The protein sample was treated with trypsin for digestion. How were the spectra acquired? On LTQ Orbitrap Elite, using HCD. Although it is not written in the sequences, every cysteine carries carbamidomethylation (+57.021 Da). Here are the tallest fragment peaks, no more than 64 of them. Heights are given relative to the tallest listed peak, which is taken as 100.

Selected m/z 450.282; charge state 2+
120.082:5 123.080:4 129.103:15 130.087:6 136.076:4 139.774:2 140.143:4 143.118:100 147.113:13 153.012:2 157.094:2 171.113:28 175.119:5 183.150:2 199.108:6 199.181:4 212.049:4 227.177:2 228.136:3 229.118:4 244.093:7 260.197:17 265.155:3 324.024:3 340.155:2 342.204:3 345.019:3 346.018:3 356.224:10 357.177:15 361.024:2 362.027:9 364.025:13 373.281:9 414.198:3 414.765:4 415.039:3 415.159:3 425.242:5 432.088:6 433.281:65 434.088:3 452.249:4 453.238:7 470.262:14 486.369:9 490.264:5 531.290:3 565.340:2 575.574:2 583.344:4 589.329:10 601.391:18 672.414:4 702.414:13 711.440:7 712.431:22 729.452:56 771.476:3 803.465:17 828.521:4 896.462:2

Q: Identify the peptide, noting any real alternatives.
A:
#1 AVQDIILK (confident)

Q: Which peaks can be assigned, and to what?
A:
129.10 y1-H2O
130.09 y1-NH3
143.12 a2
147.11 y1
171.11 b2
199.18 internal-II-CO
227.18 internal-II
228.14 internal-VQ
229.12 internal-DI
244.09 internal-QD
260.20 y2
342.20 internal-DII
356.22 y6-H2O++
357.18 internal-QDI
373.28 y3
414.20 b4
414.77 y7++
470.26 internal-QDII
486.37 y4
601.39 y5
711.44 y6-H2O
712.43 y6-NH3
729.45 y6
828.52 y7

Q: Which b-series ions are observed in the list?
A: b2 and b4.